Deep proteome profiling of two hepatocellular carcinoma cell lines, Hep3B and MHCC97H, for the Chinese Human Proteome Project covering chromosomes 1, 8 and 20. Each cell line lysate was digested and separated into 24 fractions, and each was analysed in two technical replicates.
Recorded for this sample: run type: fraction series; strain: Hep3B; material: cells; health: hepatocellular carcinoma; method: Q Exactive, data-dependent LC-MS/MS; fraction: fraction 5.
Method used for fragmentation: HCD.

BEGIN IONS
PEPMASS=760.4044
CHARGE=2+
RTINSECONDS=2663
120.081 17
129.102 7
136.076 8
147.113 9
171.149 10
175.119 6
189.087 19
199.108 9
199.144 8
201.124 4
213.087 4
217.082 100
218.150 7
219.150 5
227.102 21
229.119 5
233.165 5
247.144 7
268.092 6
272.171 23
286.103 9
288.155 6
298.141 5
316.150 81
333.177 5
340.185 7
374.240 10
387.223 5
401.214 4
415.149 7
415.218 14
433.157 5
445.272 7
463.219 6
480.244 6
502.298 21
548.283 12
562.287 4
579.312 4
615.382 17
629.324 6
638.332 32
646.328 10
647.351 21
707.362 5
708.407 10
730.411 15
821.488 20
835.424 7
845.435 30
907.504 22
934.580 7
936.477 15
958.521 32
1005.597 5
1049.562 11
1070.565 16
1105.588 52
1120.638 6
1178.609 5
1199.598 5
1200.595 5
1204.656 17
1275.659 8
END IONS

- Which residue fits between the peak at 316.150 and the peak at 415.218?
  Subtraction gives 99.068, which matches the residue mass of valine (V) (99.068).

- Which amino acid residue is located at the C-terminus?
  Lysine, K.

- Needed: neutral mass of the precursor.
  The expression (m/z − 1.00728) × 2 evaluates to 1518.794 Da.

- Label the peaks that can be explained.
  y1 147.113 | y3 374.240 | y4 445.272 | y5 502.298 | y6 615.382 | y7 730.411 | y8 845.435 | y9 958.521 | y10 1105.588 | y11 1204.656 | b2 217.082 | b3 316.150 | b4 415.218 | b5 562.287 | y1-H2O 129.102 | b3-H2O 298.141 | a2 189.087 | a3 288.155 | a4 387.223 | int. VV-CO 171.149 | int. VV 199.144 | int. EV-CO 201.124 | int. VF-CO 219.150 | int. EV 229.119 | int. VF 247.144 | imm F 120.081

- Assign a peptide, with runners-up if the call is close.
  {"SEVVFLDDIGANLK": "confident"}

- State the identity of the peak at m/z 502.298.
  The signal at m/z 502.298 corresponds to y5, namely the last 5 residues (GANLK), charge 1+.